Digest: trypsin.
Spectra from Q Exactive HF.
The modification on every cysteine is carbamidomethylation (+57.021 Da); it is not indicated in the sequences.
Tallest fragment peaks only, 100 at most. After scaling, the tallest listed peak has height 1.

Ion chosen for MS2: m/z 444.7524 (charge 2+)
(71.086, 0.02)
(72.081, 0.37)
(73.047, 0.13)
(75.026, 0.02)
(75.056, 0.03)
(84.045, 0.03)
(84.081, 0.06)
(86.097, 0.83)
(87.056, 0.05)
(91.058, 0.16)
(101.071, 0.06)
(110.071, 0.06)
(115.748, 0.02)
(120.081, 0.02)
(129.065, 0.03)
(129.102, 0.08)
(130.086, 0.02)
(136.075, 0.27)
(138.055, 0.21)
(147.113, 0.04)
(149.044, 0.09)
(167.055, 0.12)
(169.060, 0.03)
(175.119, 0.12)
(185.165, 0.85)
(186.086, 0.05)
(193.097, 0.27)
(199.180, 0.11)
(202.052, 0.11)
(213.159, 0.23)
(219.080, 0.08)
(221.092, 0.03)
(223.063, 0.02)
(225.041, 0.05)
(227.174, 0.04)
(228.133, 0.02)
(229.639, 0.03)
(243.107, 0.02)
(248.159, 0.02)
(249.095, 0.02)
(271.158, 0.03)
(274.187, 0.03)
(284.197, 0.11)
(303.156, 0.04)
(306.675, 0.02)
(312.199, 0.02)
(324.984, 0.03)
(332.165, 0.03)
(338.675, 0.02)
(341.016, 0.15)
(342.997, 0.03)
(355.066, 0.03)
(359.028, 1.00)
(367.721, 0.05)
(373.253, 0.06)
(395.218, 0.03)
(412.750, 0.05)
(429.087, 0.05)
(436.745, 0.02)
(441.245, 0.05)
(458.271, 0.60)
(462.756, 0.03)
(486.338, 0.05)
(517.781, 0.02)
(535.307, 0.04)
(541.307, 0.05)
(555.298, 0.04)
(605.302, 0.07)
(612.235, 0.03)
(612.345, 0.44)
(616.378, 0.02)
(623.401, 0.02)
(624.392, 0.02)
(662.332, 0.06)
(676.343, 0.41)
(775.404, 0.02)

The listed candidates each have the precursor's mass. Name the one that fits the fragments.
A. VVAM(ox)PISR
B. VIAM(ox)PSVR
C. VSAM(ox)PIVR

Answer B: VIAM(ox)PSVR.

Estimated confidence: secure
Annotation: V immonium at 72.081; L/I immonium at 86.097; y1 at 175.119; a2 at 185.165; b2 at 213.159; int. AM(ox) at 219.080; y4++ at 229.639; y5-CH4SO++ at 271.158; y2 at 274.187; b3 at 284.197; y5++ at 303.156; y6-CH4SO++ at 306.675; int. IAM(ox) at 332.165; y6++ at 338.675; y7++ at 395.218; p-CH4SO++ at 412.750; y4-NH3 at 441.245; y4 at 458.271; y5-CH4SO at 541.307; y5 at 605.302; y6-CH4SO at 612.345; y6 at 676.343